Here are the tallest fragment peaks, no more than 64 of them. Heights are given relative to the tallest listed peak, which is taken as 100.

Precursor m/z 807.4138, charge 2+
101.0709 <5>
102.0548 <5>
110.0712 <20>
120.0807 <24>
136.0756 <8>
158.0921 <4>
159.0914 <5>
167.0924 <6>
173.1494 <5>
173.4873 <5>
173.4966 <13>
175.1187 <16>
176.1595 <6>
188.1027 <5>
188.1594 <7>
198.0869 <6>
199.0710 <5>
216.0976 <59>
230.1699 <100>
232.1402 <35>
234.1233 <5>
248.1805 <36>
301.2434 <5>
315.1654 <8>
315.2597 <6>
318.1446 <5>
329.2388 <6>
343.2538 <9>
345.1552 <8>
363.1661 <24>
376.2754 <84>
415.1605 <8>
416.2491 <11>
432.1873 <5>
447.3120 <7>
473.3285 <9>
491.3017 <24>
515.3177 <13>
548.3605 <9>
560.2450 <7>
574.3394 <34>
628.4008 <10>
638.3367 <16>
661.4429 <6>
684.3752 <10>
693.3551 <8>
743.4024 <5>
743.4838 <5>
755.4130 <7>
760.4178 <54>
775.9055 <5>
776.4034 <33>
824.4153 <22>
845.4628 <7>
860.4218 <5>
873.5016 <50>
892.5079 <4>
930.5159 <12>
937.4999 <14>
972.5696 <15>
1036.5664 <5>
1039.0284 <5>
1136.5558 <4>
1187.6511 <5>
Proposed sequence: TNFSQVLWM(ox)DK(tmt) (99%)
Elemental formula: C70[13C]4H113N16[15N]O21S
Share of listed intensity explained: 60%
Protein: Dehydrogenase/reductase SDR family member 4 (DHRS4, Q8WNV7)
Measured neutral mass: 1612.813 Da
Peak assignments: tag ion = 230.1699; y1 = 376.2754; b2 = 216.0976; y4-CH4SO = 760.4178; y5-CH4SO = 873.5016; y3-CH4SO = 574.3394; b3 = 363.1661; imm F = 120.0807; y2 = 491.3017; y4 = 824.4153; y3 = 638.3367; y6-CH4SO = 972.5696; y5 = 937.4999; int(SQV) = 315.1654; b3-H2O = 345.1552; b5-H2O = 560.2450; b2-H2O = 198.0869; imm W = 159.0914; b2-NH3 = 199.0710; y6 = 1036.5664; b4-H2O = 432.1873; a2 = 188.1027; imm Q = 101.0709

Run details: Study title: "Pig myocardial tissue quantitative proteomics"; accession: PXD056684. The specimen is from Sus scrofa domesticus. Experimental condition: strain: Large White; material: myocardial tissue. Enzymatic digestion was performed using trypsin. Fragmentation was carried out by HCD, with Orbitrap Fusion as the instrument.